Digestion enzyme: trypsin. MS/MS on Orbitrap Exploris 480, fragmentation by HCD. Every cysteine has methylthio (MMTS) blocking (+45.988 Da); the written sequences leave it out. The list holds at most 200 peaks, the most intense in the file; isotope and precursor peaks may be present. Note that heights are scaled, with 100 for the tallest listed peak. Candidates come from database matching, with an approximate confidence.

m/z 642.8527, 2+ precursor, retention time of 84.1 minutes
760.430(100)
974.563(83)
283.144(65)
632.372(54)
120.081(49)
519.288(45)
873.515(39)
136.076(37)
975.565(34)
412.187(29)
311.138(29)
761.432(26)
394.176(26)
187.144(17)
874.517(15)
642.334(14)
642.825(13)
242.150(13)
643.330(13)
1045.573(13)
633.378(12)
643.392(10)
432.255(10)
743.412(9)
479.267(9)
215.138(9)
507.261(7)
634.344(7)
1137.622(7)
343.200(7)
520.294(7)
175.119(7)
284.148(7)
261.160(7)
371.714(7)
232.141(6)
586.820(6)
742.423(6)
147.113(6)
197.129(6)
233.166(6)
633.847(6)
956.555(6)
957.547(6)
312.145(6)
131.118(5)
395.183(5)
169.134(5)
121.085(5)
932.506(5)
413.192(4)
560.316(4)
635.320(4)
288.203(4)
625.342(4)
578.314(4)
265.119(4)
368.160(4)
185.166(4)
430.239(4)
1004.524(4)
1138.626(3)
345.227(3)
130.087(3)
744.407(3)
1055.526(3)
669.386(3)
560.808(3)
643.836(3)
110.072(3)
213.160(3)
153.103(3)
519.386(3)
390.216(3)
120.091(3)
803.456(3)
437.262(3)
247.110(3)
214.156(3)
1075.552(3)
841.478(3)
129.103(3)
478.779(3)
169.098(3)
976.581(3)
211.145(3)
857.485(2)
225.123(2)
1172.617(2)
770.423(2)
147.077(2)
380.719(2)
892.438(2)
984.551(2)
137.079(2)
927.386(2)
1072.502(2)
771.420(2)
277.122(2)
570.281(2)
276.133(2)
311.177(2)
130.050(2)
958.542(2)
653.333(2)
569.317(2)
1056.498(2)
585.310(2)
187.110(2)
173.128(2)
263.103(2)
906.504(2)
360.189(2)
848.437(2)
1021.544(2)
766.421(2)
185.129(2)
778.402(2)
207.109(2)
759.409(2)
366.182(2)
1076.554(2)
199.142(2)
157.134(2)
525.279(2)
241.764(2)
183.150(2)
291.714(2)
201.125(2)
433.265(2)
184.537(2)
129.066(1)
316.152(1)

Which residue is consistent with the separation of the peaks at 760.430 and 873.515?
Observed 113.085, residue mass 113.084, matched to leucine or isoleucine (L/I).

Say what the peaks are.
175.119: y1; 232.141: y2; 345.227: y3; 432.255: y4; 519.288: y5; 632.372: y6; 760.430: y7; 380.719: y7^2; 873.515: y8; 437.262: y8^2; 974.563: y9; 1137.622: y10; 569.317: y10^2; 311.138: b2; 412.187: b3; 653.333: b5; 766.421: b6; 742.423: y7-H2O; 743.412: y7-NH3; 371.714: y7-H2O^2; 956.555: y9-H2O; 478.779: y9-H2O^2; 479.267: y9-NH3^2; 560.316: y10-H2O^2; 560.808: y10-NH3^2; 394.176: b3-H2O; 507.261: b4-H2O; 635.320: b5-H2O; 283.144: a2; 633.847: precursor-H2O^2; 634.344: precursor-NH3^2; 173.128: internal-IS-CO; 187.144: internal-TI-CO; 197.129: internal-TI-H2O; 201.125: internal-IS; 214.156: internal-IQ-CO; 215.138: internal-TI; 242.150: internal-IQ; 247.110: internal-YT-H2O; 265.119: internal-YT; 343.200: internal-TIQ; 120.081: imm(F); 136.076: imm(Y); 121.085: imm(F) 13C; 137.079: imm(Y) 13C; 284.148: a2 13C; 395.183: b3-H2O 13C; 413.192: b3 13C; 520.294: y5 13C; 633.378: y6 13C; 761.432: y7 13C; 874.517: y8 13C; 975.565: y9 13C; 1138.626: y10 13C

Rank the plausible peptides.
{"FYTIQISSLGR": 0.99}